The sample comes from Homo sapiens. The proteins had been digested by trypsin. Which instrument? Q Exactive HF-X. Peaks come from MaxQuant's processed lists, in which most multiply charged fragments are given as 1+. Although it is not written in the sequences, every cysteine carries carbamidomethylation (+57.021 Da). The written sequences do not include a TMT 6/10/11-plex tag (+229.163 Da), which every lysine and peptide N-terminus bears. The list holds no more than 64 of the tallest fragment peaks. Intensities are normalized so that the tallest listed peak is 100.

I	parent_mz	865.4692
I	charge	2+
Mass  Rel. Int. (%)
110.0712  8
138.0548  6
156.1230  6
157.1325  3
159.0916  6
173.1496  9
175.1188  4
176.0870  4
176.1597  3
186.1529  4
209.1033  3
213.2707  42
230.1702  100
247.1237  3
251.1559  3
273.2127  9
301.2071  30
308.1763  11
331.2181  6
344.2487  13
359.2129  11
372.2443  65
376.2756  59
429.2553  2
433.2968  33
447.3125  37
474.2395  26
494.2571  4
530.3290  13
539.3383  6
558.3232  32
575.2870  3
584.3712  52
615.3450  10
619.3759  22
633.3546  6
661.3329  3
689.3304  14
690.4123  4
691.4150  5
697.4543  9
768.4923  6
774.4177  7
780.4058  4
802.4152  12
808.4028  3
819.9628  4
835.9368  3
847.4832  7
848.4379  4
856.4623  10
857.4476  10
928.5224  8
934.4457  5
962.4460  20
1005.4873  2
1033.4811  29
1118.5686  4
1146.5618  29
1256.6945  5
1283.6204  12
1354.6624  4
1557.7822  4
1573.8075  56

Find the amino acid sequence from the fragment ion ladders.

Given a precursor m/z of 865.4692 and a charge of 2+, the neutral mass equals 1728.924 Da.

y series read C-terminus first; origin at water plus a proton (19.018):
y1 376.2756: +357.2578 = K(+229.16)
y2 447.3125: +71.0369 = A
y3 584.3712: +137.0587 = H
y4 697.4543: +113.0831 = L/I
y5 768.4923: +71.0380 = A
y6 928.5224: +160.0301 = C(+57.02)
y ion 1256.6945: +328.1721 = an open gap
Last y -> MH+ (whole peptide): 473.24 = maybe D + E, or M(+15.99) + P, after taking off the terminal +229.16; order not shown

b series, N-terminal end first, starting from the mass of a proton (1.007):
b1 359.2129: +358.2056 = E with the terminal +229.16
b2 474.2395: +115.0266 = D
b3 575.2870: +101.0475 = T
b4 689.3304: +114.0434 = N
b5 802.4152: +113.0848 = L/I
b6 962.4460: +160.0308 = C(+57.02)
b7 1033.4811: +71.0351 = A
b8 1146.5618: +113.0807 = L/I
b9 1283.6204: +137.0586 = H
b10 1354.6624: +71.0420 = A
Between the last b ion and the whole peptide (MH+ - H2O): 357.26 = K(+229.16)

The sequence assigned to this spectrum is EDTNLCAIHAK, and its computed mass is 1728.923 Da. Note that the steps do not separate L from I.

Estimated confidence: high, 99%
Identified fragments: 230.1702 intact tag, 376.2756 y1+, 584.3712 y3+, 447.3125 y2+, 1033.4811 b7+, 1146.5618 b8+, 474.2395 b2+, 962.4460 b6+, 689.3304 b4+, 802.4152 b5+, 1283.6204 b9+, 359.2129 b1+, 856.4623 prec-H2O++, 697.4543 y4+, 110.0712 imm(H), 928.5224 y6+, 774.4177 a5+, 768.4923 y5+, 331.2181 a1+, 934.4457 a6+, 1256.6945 y9+, 1118.5686 a8+, 1354.6624 b10+, 575.2870 b3+, 661.3329 a4+, 1005.4873 a7+